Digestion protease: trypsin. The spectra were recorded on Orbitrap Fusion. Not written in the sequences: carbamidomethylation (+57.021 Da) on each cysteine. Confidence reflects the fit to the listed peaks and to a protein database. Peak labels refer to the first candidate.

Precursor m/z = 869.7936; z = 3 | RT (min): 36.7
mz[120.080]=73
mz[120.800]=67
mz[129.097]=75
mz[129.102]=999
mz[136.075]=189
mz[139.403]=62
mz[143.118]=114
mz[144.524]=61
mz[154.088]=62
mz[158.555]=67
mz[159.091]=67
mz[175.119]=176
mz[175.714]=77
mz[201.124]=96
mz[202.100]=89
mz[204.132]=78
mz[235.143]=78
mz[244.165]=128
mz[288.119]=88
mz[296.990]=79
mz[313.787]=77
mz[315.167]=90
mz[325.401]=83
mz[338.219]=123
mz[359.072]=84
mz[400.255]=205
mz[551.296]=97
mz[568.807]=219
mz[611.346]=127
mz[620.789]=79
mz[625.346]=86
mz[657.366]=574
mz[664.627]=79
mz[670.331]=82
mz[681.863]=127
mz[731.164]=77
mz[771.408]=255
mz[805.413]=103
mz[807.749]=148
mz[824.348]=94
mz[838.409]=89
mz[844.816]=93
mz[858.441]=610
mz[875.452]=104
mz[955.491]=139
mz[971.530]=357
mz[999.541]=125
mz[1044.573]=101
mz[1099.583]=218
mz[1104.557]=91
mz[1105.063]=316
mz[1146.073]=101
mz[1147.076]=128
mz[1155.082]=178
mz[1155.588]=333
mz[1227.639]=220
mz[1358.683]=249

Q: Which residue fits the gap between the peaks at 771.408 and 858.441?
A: The match is serine (S): gap 87.033, residue mass 87.032.

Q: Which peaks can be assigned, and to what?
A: 858.44 [y8] | 657.37 [y6] | 971.53 [y9] | 1155.59 [y21^2+ isotope] | 771.41 [y7] | 1358.68 [y12] | 1227.64 [y11] | 568.81 [b11^2+] | 1099.58 [y10] | 400.26 [b4] | 1155.08 [y21^2+] | 175.12 [y1] | 681.86 [b13-H2O^2+] | 999.54 [b10] | 143.12 [a2] | 1146.07 [y21-H2O^2+] | 201.12 [internal LS] | 1104.56 [y20^2+] | 315.17 [internal LSN] | 288.12 [internal TGE] | 625.35 [b12^2+]

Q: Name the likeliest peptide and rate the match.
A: GLKTGEITAQHLMQQLSNPGLQSR
How sure: 99%

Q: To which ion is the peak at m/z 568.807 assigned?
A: Identity of m/z 568.807: b11^2+ - the first 11 residues (GLKTGEITAQH), charge 2+.

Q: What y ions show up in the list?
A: y1, y6, y7, y8, y9, y10, y11, y12, y20 and y21.